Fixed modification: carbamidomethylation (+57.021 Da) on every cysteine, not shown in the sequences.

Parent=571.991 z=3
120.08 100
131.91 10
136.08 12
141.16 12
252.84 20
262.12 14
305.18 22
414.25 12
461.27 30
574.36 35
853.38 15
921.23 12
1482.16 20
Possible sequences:
1. GGFAYLGLFTLLGVTGK: probable, 90%
Chemical formula: C83H128N18O21 | Calculated mass: 1712.9501 Da | Explained intensity: 68% | Bond coverage: 4 of 16 | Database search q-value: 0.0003 | Taxon: Nematostella vectensis | Precursor neutral mass: 1712.951 Da | Order not fixed by the main ion series: G1-F3, A4-L11, G13-V14, T15-K17
Fragment annotation:
120.08	F immonium
136.08	Y immonium
262.12	b3
305.18	y3
461.27	y5
574.36	y6

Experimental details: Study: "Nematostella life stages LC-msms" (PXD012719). organism=Nematostella vectensis. Digested with trypsin. Instrument: Q Exactive. Processing: isotope clusters collapsed and converted to charge 1; other peaks left as measured.